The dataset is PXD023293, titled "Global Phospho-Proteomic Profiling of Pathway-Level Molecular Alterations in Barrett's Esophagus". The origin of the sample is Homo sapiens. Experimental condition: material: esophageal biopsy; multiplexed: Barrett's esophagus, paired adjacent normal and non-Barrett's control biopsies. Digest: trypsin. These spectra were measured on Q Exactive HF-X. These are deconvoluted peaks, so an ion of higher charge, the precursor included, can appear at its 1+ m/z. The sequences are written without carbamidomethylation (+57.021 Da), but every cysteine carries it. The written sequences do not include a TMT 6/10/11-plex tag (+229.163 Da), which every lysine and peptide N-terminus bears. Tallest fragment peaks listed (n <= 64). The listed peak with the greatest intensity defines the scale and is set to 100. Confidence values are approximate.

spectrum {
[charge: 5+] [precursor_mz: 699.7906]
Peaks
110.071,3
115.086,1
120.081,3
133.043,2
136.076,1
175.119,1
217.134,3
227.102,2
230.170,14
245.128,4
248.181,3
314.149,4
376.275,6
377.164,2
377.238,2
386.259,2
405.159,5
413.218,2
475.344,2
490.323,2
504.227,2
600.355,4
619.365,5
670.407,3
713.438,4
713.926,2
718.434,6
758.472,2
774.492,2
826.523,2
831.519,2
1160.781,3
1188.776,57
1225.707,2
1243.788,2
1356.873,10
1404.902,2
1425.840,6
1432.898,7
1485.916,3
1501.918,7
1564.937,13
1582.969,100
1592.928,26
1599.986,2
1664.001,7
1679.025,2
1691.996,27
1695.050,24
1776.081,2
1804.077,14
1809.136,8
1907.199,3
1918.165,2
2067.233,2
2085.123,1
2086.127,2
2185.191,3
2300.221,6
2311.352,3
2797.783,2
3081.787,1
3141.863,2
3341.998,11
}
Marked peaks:
- 175.119: y1+
- 2085.123: y13+
- 600.355: b3+
- 713.438: b4+
- 826.523: b5+
- 136.076: imm Y
- 230.170: tag ion
- 2086.127: y13+ 13C
Candidates:
  IQEIIEQLDVTTSEYEKEKLNER (low, 60%)